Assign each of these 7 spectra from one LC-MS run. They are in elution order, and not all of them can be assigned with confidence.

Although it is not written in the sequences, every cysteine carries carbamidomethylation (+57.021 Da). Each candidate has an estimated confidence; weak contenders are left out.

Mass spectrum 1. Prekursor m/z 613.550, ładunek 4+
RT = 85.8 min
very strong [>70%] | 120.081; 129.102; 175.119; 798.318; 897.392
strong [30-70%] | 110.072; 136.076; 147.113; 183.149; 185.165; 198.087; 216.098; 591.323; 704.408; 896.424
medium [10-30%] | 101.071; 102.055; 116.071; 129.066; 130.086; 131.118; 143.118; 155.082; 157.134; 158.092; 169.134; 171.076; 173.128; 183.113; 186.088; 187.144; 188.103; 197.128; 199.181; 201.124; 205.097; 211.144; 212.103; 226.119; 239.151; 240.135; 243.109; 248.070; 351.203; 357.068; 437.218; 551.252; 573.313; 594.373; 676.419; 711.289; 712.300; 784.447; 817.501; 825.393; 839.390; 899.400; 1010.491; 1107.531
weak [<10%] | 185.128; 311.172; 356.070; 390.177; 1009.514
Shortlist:
1. QKHSATTVFGAN(deam)TPIVSCNFDR: 75%
2. QKHSATTVFGANTPIVSCNFDR with an M+1 precursor: 10%
3. another sequence or form: 15%
The extra dalton could be deamidation or an isotope peak.
Peak assignments under the best match: [(120.081, "b2-H2O++"), (175.119, "y1"), (798.318, "y6"), (897.392, "y7"), (110.072, "imm. H"), (101.071, "a1"), (1107.531, "y9"), (551.252, "y4"), (711.289, "y5"), (1010.491, "y8"), (158.092, "y1-NH3"), (437.218, "y3"), (239.151, "b2-H2O"), (240.135, "b2-NH3")]

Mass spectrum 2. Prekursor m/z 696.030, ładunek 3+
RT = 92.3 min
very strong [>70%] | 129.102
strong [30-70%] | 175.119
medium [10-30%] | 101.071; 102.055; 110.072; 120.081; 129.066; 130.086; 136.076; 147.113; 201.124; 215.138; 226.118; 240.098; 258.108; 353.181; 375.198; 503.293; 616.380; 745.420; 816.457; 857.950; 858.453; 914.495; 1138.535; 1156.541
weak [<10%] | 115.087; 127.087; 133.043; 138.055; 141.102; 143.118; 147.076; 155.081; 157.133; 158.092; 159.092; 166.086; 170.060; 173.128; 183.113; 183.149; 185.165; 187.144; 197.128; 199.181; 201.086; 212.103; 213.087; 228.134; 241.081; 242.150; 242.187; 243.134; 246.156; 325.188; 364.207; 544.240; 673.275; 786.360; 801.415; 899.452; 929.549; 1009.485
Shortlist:
1. EQLLEREEEIAELKAER with an M+1 precursor: 90%
Peak assignments: [(175.119, "y1"), (816.457, "y7"), (240.098, "b2-H2O"), (503.293, "y4"), (616.380, "y5"), (375.198, "y3"), (102.055, "a1"), (914.495, "y15++"), (858.453, "y14++ 13C"), (745.420, "y6"), (258.108, "b2"), (857.950, "y14++"), (353.181, "b3-H2O"), (1156.541, "b9"), (1138.535, "b9-H2O"), (101.071, "imm. Q"), (215.138, "LE-CO internal"), (801.415, "y13++"), (1009.485, "b8-H2O"), (929.549, "y8"), (242.150, "QL internal"), (201.086, "AE internal"), (241.081, "b2-NH3"), (242.187, "LK internal"), (158.092, "y1-NH3"), (243.134, "LE internal"), (544.240, "EREE internal"), (364.207, "y6-H2O++")]

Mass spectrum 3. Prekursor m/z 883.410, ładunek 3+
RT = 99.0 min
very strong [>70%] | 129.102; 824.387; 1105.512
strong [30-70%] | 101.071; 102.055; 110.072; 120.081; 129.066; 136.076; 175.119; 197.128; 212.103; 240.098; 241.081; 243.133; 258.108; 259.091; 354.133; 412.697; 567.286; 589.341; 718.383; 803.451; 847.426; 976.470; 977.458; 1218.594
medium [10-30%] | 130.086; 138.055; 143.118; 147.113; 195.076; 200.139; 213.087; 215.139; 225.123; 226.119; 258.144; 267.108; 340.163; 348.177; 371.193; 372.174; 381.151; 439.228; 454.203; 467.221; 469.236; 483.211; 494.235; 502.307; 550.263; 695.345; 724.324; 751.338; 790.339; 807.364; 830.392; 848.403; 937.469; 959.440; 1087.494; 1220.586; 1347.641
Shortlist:
1. (carb)-M(ox)QQNIQELEEQLEEEESARQK: 90%
Peak assignments: [(129.102, "y1-H2O"), (1105.512, "y9"), (101.071, "imm. Q"), (976.470, "y8"), (102.055, "imm. E"), (589.341, "y5"), (847.426, "y7"), (718.383, "y6"), (1218.594, "y10"), (502.307, "y4"), (371.193, "IQE internal"), (372.174, "ELE internal"), (147.113, "y1"), (1087.494, "y9-H2O"), (1220.586, "y20-H2O++"), (959.440, "y8-NH3"), (258.144, "y2-NH3"), (830.392, "y7-NH3"), (130.086, "y1-NH3")]

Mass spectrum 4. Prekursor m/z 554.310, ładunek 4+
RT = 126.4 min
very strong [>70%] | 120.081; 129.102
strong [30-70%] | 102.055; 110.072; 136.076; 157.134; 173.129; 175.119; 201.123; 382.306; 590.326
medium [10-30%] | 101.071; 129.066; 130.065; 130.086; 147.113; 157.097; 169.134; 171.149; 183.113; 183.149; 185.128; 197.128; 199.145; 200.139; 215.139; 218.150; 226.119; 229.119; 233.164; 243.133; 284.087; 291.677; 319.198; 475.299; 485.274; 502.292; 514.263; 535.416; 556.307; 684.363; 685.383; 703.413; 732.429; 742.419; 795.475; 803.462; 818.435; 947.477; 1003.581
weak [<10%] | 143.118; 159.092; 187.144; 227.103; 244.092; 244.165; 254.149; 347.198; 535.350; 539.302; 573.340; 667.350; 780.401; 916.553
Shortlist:
1. AKLDGAQLEGDLSLADKAVTAK: 90%
Peak assignments: [(129.102, "y1-H2O"), (102.055, "imm. E"), (201.123, "y2-NH3"), (147.113, "y1"), (130.086, "y1-NH3"), (803.462, "y8"), (101.071, "imm. Q"), (684.363, "b7"), (218.150, "y2"), (556.307, "b6"), (200.139, "b2"), (502.292, "y10++"), (319.198, "y3"), (485.274, "b5"), (183.113, "b2-NH3"), (732.429, "y7"), (1003.581, "y10"), (916.553, "y9"), (667.350, "b7-NH3"), (244.092, "DGA internal")]

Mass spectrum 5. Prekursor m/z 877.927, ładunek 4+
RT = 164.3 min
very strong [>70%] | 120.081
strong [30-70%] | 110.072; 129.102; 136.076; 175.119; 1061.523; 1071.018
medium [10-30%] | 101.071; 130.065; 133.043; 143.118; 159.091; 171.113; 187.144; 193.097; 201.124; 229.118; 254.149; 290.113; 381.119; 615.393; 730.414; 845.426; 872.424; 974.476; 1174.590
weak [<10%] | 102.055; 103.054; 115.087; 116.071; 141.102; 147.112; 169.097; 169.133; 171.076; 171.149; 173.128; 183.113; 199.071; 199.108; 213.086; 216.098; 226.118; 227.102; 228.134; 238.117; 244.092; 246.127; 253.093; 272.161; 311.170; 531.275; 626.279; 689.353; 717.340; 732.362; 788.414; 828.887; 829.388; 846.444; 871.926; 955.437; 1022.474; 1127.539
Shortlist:
1. AVTIHDTEKCQAWDLGTNFFLSEDDVVNKR: 90%
Peak assignments: [(120.081, "imm. F"), (1061.523, "y9"), (175.119, "y1"), (110.072, "imm. H"), (133.043, "imm. C(cam)"), (201.124, "VT internal"), (143.118, "a2"), (171.113, "b2"), (974.476, "y8"), (254.149, "b3-H2O"), (615.393, "y5"), (159.091, "imm. W"), (730.414, "y6"), (1174.590, "y10"), (229.118, "DL internal"), (101.071, "imm. Q"), (272.161, "b3"), (183.113, "VT-H2O internal"), (216.098, "TN internal"), (102.055, "imm. E"), (173.128, "VT-CO internal"), (253.093, "HD internal"), (955.437, "b17-NH3++")]

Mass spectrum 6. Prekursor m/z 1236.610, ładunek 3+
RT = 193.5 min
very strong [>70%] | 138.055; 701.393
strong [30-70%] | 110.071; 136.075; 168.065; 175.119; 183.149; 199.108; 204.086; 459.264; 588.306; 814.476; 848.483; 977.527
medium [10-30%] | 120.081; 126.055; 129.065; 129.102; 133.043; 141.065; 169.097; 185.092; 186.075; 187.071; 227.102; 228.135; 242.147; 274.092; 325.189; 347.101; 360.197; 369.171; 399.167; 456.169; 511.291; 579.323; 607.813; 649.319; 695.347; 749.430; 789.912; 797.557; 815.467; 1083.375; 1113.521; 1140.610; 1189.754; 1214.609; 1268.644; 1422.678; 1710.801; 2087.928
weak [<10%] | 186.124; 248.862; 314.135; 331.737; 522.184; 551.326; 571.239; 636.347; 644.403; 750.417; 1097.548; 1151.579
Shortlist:
1. VTQHLGIVGECNVQYALNPESEQYYIIEVNAR with an M+1 precursor: 60%
2. VTQHLGIVGECN(deam)VQYALNPESEQYYIIEVNAR: 10%
3. VTQHLGIVGECNVQ(deam)YALNPESEQYYIIEVNAR: 10%
4. VTQHLGIVGECNVQYALN(deam)PESEQYYIIEVNAR: 10%
Peak assignments under the best match: [(701.393, "y6"), (175.119, "y1"), (814.476, "y7"), (588.306, "y5"), (136.075, "imm. Y"), (977.527, "y8"), (199.108, "PE-CO internal"), (459.264, "y4"), (848.483, "b8"), (110.071, "imm. H"), (1140.610, "y9"), (1268.644, "y10"), (749.430, "b7"), (1710.801, "y14"), (133.043, "imm. C(cam)"), (360.197, "y3"), (227.102, "PE internal"), (579.323, "b5"), (347.101, "GEC internal"), (228.135, "VQ internal"), (695.347, "b13-H2O++"), (187.071, "GE internal"), (636.347, "b6"), (551.326, "a5"), (314.135, "PES internal")]

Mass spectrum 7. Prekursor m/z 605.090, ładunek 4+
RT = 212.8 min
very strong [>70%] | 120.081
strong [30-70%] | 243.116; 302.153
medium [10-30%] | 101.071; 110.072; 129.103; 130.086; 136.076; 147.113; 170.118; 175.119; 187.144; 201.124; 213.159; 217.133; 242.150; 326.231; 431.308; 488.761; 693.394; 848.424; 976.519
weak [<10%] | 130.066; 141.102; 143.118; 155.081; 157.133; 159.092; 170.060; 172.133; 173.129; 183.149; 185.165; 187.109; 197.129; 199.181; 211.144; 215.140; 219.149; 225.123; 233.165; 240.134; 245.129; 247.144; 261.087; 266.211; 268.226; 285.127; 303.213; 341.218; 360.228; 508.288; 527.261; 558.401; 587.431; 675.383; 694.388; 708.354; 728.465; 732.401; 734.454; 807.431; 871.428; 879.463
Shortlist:
1. IQVTPPGFQLVFLPFADDKRK with an M+1 precursor: 90%
Peak assignments: [(120.081, "imm. F"), (129.103, "y1-H2O"), (976.519, "y8"), (488.761, "y8++"), (242.150, "b2"), (431.308, "y3"), (101.071, "imm. Q"), (147.113, "y1"), (693.394, "b7"), (130.086, "y1-NH3"), (527.261, "PPGFQ internal"), (732.401, "y6"), (303.213, "y2"), (341.218, "b3"), (225.123, "b2-NH3"), (360.228, "LVF internal"), (675.383, "b7-H2O"), (879.463, "y7")]

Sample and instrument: The specimen is from Homo sapiens. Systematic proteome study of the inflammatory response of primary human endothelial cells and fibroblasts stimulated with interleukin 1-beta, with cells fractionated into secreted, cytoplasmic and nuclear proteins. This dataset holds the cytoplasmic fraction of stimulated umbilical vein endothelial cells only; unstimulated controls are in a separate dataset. Recorded for this sample: strain: HUVEC (primary human umbilical vein endothelial cells); material: endothelial cells; treatment: interleukin 1-beta; extract: cytoplasmic fraction; method: Q Exactive, data-dependent acquisition, label-free. Digestion of the proteins employed trypsin. Precursor fragmentation: HCD.